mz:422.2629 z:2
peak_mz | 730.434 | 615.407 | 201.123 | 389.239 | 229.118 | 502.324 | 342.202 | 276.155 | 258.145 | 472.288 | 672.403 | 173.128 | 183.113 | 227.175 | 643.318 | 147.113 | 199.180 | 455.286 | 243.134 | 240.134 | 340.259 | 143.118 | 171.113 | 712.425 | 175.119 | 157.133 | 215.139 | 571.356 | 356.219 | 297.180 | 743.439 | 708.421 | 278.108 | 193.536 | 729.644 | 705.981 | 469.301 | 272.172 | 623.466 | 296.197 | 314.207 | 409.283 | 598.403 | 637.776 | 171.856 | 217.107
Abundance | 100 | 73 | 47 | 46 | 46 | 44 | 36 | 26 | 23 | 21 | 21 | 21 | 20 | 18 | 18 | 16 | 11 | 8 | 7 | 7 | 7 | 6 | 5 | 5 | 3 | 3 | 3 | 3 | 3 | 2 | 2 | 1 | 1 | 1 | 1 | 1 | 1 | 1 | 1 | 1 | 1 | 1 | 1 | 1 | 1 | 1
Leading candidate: IDILIEK
P(correct): 0.50
Lower-ranked matches: LDLLLEK, probability 0.50
I/L variants: identical fragment masses.
Measured neutral mass: 842.511 Da
Peak labels, assuming the first:
mz,ion
147.113,y_1+
199.180,int(IL-CO)
201.123,a_2+
215.139,int(IE-CO)
227.175,int(IL)
229.118,b_2+
243.134,int(IE)
258.145,y_2-H2O+
276.155,y_2+
314.207,a_3+
340.259,int(ILI)
342.202,b_3+
356.219,int(LIE)
389.239,y_3+
455.286,b_4+
469.301,int(ILIE)
502.324,y_4+
615.407,y_5+
712.425,y_6-H2O+
730.434,y_6+

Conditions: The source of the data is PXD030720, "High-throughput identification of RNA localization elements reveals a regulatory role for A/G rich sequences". Biological source: Mus musculus. Recorded for this sample: material: RNA pull-down eluate from differentiated neuronal cell lysate; extract: desthiobiotinylated RNA affinity purification. Protease for the digest: trypsin. Instrument | Q Exactive HF. These are deconvoluted peaks, so an ion of higher charge, the precursor included, can appear at its 1+ m/z.